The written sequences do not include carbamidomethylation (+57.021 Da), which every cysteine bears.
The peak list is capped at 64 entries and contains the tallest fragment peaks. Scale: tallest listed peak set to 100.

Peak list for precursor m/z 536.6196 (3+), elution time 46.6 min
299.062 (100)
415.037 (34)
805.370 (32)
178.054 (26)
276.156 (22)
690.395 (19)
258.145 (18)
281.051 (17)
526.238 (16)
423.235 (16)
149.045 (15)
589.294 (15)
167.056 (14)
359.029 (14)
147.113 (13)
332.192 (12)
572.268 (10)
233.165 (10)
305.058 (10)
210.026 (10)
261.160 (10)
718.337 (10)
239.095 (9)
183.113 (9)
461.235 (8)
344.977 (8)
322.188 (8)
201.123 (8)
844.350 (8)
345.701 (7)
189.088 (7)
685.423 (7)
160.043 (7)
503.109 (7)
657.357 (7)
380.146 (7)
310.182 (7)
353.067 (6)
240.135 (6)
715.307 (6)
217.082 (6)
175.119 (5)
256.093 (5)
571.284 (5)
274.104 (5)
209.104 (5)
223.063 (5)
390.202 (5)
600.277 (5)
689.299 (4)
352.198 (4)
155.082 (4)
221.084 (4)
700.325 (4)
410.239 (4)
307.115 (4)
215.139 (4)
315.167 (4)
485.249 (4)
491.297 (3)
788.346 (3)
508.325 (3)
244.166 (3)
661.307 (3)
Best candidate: LTHALPGLSEQEGQK (secure)
Modifications: none | Formula: C69H114N20O24 | Monoisotopic mass: 1606.8315 Da | Mass error: +3.4 ppm | Bonds covered: 10 of 14 | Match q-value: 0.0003 | From protein: Glypican-1 (Gpc1, Q9QZF2) | Organism: Mus musculus | Peptide ends: one end was not made by the enzyme | Residues whose order the peaks leave open: L1-T2, L5-G7, G13-Q14
Peak annotations:
147.11	y1 +K
332.19	y3 +GQ
461.24	y4 +E
589.29	y5 +Q
718.34	y6 +E
805.37	y7 +S
215.14	b2 +LT
352.20	b3 +H
423.24	b4 +A
690.40	b7 +LPG
345.70	b7 2+
258.15	y2-NH3
315.17	y3-NH3
571.28	y5-H2O
572.27	y5-NH3
700.33	y6-H2O
788.35	y7-NH3
322.19	HAL internal

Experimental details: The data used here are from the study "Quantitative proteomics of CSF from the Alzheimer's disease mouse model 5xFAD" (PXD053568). Organism: Mus musculus. Conditions of this sample: material: cerebrospinal fluid. The digestion used trypsin. Mass spectrometer: Q Exactive HF. Fragmentation method: HCD.